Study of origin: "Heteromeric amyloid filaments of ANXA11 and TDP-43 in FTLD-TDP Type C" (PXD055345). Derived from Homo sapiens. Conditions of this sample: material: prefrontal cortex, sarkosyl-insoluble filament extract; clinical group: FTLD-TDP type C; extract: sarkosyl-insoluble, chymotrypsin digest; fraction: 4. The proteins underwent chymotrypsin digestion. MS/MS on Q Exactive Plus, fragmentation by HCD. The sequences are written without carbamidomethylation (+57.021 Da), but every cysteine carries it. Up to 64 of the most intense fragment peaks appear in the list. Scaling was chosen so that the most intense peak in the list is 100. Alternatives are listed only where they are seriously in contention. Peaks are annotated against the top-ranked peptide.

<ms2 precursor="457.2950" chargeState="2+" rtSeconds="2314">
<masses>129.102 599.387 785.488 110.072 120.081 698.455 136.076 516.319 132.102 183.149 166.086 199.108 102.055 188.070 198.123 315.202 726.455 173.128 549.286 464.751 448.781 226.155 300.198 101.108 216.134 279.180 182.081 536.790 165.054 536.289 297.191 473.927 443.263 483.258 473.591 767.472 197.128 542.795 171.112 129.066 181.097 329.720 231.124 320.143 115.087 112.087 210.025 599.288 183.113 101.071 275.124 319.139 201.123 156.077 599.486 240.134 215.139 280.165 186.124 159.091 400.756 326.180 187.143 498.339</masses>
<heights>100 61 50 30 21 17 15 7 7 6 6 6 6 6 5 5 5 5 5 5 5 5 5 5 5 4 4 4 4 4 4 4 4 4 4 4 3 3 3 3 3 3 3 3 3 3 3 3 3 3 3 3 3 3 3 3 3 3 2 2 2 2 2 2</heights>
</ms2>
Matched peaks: a1 = 101.108, imm. R-NH3 = 112.087, y1 = 132.102, b2-H2O = 198.123, b2-NH3 = 199.108, b2 = 216.134, b3-H2O = 297.191, y5^2 = 300.198, b3 = 315.202, prec-NH3^2 = 448.781, y5 = 599.387, y6 = 698.455, y7-H2O = 767.472, y7 = 785.488
Hits:
* KSVPTRLL [leaning]
* KSVPRTLL [doubtful]